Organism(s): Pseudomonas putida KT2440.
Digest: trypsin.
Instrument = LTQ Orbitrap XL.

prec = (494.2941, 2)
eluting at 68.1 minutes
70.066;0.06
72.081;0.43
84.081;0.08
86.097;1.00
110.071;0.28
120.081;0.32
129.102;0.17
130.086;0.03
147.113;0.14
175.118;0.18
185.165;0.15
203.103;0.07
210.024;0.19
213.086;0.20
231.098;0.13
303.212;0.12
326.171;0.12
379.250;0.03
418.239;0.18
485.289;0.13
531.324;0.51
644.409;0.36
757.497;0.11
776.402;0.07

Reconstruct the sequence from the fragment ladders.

The neutral mass is 986.574 Da for the 2+ precursor at m/z 494.2941.

y-ion series, C-terminus onward, starting at 19.018 (water plus a proton):
y1 147.113: +128.095 = K
y2 303.212: +156.099 = R
y3 418.239: +115.027 = D
y4 531.324: +113.085 = L/I
y5 644.409: +113.085 = L/I
y6 757.497: +113.088 = L/I
From the final y ion to the whole peptide (MH+): 230.08 = possibly E + T (order not shown)

The steps fix <230.08>LLLDRK, where a mass stands for residues that they leave open. Leu and Ile weigh the same, so both are written L.

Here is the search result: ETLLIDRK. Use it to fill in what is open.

- ET: calculated 230.090, observed 230.08
The peptide's calculated mass is 986.576 Da.

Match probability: 0.99
Fragment assignments: immonium L/I at 86.097; y4 at 531.324; y5 at 644.409; b2-H2O at 213.086; y3 at 418.239; y1-H2O at 129.102; y1 at 147.113; precursor-H2O(2+) at 485.289; b2 at 231.098; b3-H2O at 326.171; y2 at 303.212; y6 at 757.497; immonium K-NH3 at 84.081; a2 at 203.103; y1-NH3 at 130.086; y6(2+) at 379.250